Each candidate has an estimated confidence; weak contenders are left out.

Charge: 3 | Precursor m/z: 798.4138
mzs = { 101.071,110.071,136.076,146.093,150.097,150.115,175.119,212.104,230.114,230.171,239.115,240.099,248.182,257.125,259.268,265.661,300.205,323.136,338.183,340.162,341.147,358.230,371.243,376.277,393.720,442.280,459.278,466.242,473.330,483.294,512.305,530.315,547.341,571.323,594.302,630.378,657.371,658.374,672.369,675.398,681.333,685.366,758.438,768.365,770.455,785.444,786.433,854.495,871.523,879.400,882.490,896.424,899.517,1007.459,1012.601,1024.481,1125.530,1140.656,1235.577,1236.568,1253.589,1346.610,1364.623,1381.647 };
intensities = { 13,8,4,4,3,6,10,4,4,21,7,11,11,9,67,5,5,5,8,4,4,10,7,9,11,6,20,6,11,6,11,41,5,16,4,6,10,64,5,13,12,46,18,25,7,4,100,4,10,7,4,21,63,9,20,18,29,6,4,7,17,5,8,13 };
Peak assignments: y1+ at 175.119; y2+ at 338.183; y3+ at 466.242; y4+ at 594.302; y5+ at 681.333; y6+ at 768.365; y7+ at 896.424; y8+ at 1024.481; y9+ at 1125.530; y10+ at 1253.589; y11+ at 1381.647; b1+ at 358.230; b2+ at 459.278; b3+ at 530.315; b4+ at 658.374; b5+ at 786.433; b6+ at 899.517; b7+ at 1012.601; b8+ at 1140.656; y7-NH3+ at 879.400; y8-NH3+ at 1007.459; y10-H2O+ at 1235.577; y10-NH3+ at 1236.568; y11-NH3+ at 1364.623; b3-H2O+ at 512.305; b6-NH3+ at 882.490; a4+ at 630.378; a5+ at 758.438; a6+ at 871.523; internal QT-H2O at 212.104; internal QT at 230.114; internal QQ at 257.125; internal QQLI at 483.294; immonium Q at 101.071; immonium Y at 136.076; tag ion at 230.171
Suggested sequence: [+229.1629]-QTAQQLIQQTQQSSQQYR
Probability correct: 0.99
Close rivals: none found
Calculated mass: 2392.2298 Da
Source protein: Uncharacterized protein YxeD (yxeD, P54943)
Protein positions: 16-33
Species: Bacillus subtilis
Neutral mass: 2392.220 Da

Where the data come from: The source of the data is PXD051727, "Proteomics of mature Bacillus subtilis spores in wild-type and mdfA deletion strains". The sample analysed here came from Bacillus subtilis PY79. Conditions of this sample: strain: PY79; material: mature spores; extract: high pH reversed-phase peptide fraction; fraction: 4. Proteins were proteolysed with trypsin. The instrument used was Orbitrap Fusion.